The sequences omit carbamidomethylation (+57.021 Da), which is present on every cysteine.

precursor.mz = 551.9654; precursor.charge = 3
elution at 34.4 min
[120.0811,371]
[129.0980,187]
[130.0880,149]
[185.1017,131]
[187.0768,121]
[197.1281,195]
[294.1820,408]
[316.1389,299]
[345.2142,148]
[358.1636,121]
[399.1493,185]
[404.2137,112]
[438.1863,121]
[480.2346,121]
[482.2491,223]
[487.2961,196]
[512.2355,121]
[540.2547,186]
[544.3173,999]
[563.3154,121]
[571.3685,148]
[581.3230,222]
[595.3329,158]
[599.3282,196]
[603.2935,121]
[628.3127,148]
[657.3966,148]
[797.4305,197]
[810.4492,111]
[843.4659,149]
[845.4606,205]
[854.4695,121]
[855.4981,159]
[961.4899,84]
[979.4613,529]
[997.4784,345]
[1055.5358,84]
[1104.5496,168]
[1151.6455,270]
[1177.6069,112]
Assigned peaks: {"y4+": 487.2961, "y5+": 544.3173, "y6+": 657.3966, "y8+": 843.4659, "y10+": 1055.5358, "b3+": 358.1636, "b5+": 599.3282, "b9+": 997.4784, "b5-H2O+": 581.3230, "b9-H2O+": 979.4613, "internal-PDGE": 399.1493, "internal-PDGEL": 512.2355}
Leading candidate: EDLKIPDGELGAQLR
Match probability: 0.90
Mods: none | Chemical formula: C71H120N20O25 | Precursor error: +0.6 ppm | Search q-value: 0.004 | Neutral mass: 1652.874 Da | Residues the ladder does not order: E1-L3, K4-I5, P6-D7, G8-E9, A12-R15

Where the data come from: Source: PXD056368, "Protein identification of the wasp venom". Venom sacs from female wasps homogenised in ammonium bicarbonate, acetone-precipitated, reduced and alkylated, separated by SDS-PAGE, in-gel trypsin digestion; nanoLC (Eksigent ultra2D) on a TripleTOF 5600 with Nanospray III source. Recorded for this sample: organism: Vespa mandarinia; material: venom sac (female wasp); extract: acetone-precipitated protein, SDS-PAGE in-gel tryptic digest. Cleavage enzyme: trypsin. For these measurements the instrument was TripleTOF 5600+.